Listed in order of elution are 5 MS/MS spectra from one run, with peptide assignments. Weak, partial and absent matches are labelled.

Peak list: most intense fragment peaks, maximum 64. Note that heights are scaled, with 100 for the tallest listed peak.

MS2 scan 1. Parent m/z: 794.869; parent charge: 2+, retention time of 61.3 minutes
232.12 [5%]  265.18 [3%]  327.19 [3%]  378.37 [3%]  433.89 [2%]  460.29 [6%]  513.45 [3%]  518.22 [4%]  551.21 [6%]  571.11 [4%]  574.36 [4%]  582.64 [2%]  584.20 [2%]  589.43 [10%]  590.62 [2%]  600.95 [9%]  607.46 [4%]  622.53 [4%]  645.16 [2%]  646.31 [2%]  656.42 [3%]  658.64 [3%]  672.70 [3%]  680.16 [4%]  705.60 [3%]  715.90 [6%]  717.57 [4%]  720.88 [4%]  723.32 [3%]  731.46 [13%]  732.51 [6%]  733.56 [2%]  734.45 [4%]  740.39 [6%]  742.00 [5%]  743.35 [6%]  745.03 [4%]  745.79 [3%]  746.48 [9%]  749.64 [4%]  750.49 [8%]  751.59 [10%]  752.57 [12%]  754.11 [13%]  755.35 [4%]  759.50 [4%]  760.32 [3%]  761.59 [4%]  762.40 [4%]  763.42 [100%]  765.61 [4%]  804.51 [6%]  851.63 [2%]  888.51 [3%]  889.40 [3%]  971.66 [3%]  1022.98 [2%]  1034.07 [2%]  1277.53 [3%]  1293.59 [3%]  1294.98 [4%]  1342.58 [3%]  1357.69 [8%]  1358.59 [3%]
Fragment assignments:
232.12	y2 +GR
460.29	y4 +LD
589.43	y5 +E
717.57	y6 +K
888.51	y8 +NG
1293.59	y11 +EEM[+15.9949]
1357.69	b12
590.62	y5 13C
1358.59	b12 13C
Sequence: [-17.0265]-QAIEEM[+15.9949]NGKELDGR, very likely
Mods: cyclisation to pyroglutamate on the N-terminus and oxidation on M6; Cleavages seen: 6 of 13; Order taken from the database: Q1-I3, E4-M6, N7-G8, L11-D12, G13-R14

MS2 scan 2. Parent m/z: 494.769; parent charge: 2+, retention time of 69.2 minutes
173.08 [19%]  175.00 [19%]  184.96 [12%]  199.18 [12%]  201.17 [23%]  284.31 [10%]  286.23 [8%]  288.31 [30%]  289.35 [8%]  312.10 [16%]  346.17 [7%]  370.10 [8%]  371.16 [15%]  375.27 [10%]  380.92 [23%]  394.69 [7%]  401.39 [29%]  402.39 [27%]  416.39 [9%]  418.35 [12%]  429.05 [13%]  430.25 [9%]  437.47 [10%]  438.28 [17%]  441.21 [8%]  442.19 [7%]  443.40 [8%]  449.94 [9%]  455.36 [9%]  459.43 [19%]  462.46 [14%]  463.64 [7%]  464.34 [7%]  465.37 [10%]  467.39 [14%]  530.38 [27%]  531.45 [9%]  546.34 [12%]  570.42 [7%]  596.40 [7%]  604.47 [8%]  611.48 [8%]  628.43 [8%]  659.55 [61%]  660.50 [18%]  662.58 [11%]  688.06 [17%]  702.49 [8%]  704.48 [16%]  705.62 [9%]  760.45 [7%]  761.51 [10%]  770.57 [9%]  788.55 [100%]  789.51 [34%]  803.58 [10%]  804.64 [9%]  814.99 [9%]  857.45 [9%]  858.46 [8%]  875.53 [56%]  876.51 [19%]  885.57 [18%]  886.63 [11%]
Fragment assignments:
288.31	y2 +LR
401.39	y3 +L
530.38	y4 +E
659.55	y5 +E
788.55	y6 +E
875.53	y7 +S
438.28	y7²⁺
201.17	b2 +IS
459.43	b4 +EE
441.21	b4-H2O
570.42	b5-H2O
531.45	y4 13C
660.50	y5 13C
789.51	y6 13C
876.51	y7 13C
Sequence: ISEEELLR, toss-up; alternatively LSEEELLR, toss-up

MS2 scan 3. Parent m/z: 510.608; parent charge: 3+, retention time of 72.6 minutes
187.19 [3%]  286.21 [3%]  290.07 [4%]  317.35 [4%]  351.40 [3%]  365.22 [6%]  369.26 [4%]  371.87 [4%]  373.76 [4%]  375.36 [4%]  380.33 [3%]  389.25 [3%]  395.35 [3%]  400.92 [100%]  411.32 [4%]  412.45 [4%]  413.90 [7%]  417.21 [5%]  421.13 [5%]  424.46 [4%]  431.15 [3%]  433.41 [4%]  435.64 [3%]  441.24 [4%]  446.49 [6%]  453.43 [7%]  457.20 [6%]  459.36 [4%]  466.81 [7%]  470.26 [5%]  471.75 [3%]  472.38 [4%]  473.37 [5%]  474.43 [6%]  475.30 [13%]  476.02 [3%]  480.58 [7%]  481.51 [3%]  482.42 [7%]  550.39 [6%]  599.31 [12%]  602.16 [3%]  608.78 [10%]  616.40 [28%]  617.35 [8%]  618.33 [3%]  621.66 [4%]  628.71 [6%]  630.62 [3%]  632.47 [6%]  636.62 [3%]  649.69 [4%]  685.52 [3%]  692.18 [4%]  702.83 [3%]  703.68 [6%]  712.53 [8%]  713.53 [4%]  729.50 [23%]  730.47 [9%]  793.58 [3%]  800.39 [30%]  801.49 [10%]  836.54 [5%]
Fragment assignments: none
Sequence: no confident match

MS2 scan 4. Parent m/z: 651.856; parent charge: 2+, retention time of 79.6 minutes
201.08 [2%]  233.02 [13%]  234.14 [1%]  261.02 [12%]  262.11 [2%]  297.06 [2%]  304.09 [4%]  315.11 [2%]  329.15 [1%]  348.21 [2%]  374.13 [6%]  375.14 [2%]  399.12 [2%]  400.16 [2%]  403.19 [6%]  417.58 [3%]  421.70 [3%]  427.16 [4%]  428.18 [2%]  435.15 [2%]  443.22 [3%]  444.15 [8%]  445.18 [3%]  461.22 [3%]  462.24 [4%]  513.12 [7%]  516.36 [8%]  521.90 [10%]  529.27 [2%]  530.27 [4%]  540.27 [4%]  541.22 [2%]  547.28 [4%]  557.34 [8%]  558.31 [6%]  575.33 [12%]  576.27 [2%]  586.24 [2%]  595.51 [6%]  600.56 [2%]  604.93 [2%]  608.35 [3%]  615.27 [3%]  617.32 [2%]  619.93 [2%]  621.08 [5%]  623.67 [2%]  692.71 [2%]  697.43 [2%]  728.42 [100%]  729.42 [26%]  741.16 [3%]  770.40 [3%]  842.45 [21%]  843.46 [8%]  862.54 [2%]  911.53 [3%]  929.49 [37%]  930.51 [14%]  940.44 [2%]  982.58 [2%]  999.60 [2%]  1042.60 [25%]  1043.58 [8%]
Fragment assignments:
304.09	y2 +ER
403.19	y3 +V
516.36	y4 +L
728.42	y6 +PD
842.45	y7 +N
421.70	y7²⁺
929.49	y8 +S
1042.60	y9 +I
521.90	y9²⁺
595.51	y10²⁺ +F
261.02	b2 +LF
374.13	b3 +I
461.22	b4 +S
575.33	b5 +N
999.60	b9
911.53	y8-H2O
443.22	b4-H2O
557.34	b5-H2O
770.40	b7-NH3
375.14	b3 13C
576.27	b5 13C
729.42	y6 13C
843.46	y7 13C
930.51	y8 13C
1043.58	y9 13C
Sequence: LFISNPDLVER, near certain
Mods: none; Cleavages seen: 8 of 10; Order taken from the database: P6-D7, E10-R11

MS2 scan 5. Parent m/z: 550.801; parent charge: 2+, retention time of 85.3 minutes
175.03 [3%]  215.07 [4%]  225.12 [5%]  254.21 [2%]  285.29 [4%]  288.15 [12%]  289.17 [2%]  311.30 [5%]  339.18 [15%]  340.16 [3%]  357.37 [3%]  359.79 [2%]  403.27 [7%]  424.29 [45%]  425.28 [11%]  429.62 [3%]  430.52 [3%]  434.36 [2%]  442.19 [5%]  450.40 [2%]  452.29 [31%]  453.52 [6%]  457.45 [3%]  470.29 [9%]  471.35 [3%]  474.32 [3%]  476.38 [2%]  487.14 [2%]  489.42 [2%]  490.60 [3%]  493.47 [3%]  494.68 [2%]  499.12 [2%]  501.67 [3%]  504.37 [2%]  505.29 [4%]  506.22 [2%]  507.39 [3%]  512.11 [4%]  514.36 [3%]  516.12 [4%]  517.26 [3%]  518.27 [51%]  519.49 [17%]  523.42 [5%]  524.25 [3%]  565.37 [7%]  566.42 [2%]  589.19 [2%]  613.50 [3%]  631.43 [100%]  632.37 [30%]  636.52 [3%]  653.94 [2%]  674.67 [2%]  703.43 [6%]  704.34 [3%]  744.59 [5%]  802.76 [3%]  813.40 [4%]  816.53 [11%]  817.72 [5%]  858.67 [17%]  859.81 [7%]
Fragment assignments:
175.03	y1 +R
288.15	y2 +L
403.27	y3 +D
518.27	y4 +D
631.43	y5 +I
744.59	y6 +I
858.67	y8 +GG
470.29	b5
813.40	b8 +IDD
225.12	b2-H2O
339.18	b4-H2O
452.29	b5-H2O
565.37	b6-H2O
471.35	b5 13C
566.42	b6-H2O 13C
632.37	y5 13C
859.81	y8 13C
Sequence: ELGGIIDDLR, near certain
Mods: none; Cleavages seen: 7 of 9; Order taken from the database: E1-L2

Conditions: Species listed for the study: Triticum aestivum and [Pennisetum] glaucum subsp. monodii. Comparative physiological and proteomic study of drought stress responses in drought-tolerant and susceptible genotypes of pearl millet (843-22B, ICTP8203) and wheat (White Fife, TRI 5630). Roots, leaves and seeds were collected from well-watered control and drought-stressed plants with four biological replicates per condition to define stay-green and senescence proteome signatures. SDS/phenol protein extraction, SDS-PAGE pre-fractionation, in-gel trypsin digestion; 1 µg peptides on EASY-Spray C18 50 cm column, 90 min gradient, nESI-MS/MS on LTQ Orbitrap Elite, top-20 CID data-dependent acquisition; NSAF label-free quantification. The sample: extract: total protein, SDS-PAGE pre-fractionated, in-gel tryptic digest. Peptides were produced with trypsin as the protease. For these measurements the instrument was LTQ Orbitrap Elite and fragmentation was done by CID. Low-resolution MS/MS; allow 0.5 m/z on fragment masses.